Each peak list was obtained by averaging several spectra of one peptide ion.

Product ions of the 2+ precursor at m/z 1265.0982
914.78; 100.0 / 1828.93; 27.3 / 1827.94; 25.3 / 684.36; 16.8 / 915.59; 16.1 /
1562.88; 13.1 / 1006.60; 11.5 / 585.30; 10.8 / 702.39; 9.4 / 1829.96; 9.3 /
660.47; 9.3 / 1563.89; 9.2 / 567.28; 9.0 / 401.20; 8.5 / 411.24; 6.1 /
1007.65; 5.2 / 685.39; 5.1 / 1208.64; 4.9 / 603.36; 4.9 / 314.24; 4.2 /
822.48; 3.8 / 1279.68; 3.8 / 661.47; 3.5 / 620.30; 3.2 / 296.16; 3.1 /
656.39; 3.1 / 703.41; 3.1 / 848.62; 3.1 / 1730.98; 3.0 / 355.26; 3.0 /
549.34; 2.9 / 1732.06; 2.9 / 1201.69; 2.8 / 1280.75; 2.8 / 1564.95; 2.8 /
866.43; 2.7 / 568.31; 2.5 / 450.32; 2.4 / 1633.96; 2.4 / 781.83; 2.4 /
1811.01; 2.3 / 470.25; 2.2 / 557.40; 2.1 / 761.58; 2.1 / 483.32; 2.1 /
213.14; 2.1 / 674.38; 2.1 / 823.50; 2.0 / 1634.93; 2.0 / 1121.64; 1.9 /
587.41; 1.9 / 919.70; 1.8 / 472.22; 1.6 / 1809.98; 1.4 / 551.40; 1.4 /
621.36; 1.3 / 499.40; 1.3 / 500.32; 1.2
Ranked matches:
1. DPSESSVPPAPWASDSASTPLFQR | almost certain
Formula: C111H165N29O39
Explained intensity: 77%
Backbone bonds with an ion: 15 of 23
Assignments: 213.14 b2; 401.20 a4; 411.24 b4-H2O; 450.32 y3; 585.30 b6-H2O; 603.36 b6; 660.47 y5; 661.47 y5 13C; 674.38 a7; 684.36 b7-H2O; 685.39 b7-H2O 13C; 702.39 b7; 703.41 b7 13C; 761.58 y6; 848.62 y7; 914.78 y17++; 919.70 y8; 1006.60 y9; 1121.64 y10; 1208.64 y11; 1279.68 y12; 1280.75 y12 13C; 1562.88 y14; 1563.89 y14 13C; 1633.96 y15; 1634.93 y15 13C; 1730.98 y16; 1732.06 y16 13C; 1809.98 y17-H2O; 1811.01 y17-NH3; 1827.94 y17; 1828.93 y17 13C

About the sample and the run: Sample: Zea mays. Fragmentation mode: HCD. Expect fragment mass errors of up to 0.5 m/z.